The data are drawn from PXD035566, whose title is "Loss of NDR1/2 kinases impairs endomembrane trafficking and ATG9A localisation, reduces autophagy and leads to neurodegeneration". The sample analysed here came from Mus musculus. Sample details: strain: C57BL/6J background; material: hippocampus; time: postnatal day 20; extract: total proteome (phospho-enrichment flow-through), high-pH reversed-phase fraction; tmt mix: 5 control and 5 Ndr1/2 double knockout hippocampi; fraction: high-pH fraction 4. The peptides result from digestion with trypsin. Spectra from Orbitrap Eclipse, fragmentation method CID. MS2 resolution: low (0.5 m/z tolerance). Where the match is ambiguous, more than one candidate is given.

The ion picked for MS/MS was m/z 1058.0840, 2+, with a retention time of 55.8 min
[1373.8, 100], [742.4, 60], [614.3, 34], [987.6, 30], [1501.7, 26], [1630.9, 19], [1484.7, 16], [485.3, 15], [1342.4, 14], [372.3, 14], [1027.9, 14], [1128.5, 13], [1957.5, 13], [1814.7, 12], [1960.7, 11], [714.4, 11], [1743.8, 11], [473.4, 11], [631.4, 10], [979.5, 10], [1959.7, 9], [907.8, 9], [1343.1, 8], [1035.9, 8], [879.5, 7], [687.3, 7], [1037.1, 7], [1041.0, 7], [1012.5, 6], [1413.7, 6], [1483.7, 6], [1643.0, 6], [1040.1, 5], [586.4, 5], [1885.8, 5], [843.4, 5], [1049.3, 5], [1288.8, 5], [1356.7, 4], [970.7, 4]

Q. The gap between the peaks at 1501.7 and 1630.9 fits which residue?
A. They sit 129.2 apart, and that matches glutamate (E) (residue mass 129.0).

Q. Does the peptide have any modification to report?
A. Yes: a TMT 6/10/11-plex tag on the N-terminus, carbamidomethylation on C7 and a TMT 6/10/11-plex tag on K15.

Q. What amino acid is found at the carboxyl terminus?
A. K, lysine.

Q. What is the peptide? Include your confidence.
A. [TMT6plex]-AALEQPC[Carbamidomethyl]EGSLTRPK[TMT6plex] - 0.99

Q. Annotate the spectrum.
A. b2+ at 372.3; y2+ at 473.4; b3+ at 485.3; a4+ at 586.4; b4+ at 614.3; y10++ at 687.3; a5+ at 714.4; b5+ at 742.4; y5+ at 843.4; y7-NH3+ at 970.7; y7+ at 987.6; p-H2O++ at 1049.3; b8+ at 1128.5; y10-NH3+ at 1356.7; y10+ at 1373.8; y11-H2O+ at 1483.7; y11-NH3+ at 1484.7; y11+ at 1501.7; y12+ at 1630.9; b13+ at 1643.0; y13+ at 1743.8; y14+ at 1814.7

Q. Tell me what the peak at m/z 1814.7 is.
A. The identity of the m/z 1814.7 peak is y14+: the last 14 residues (ALEQPCEGSLTRPK), charge 1+.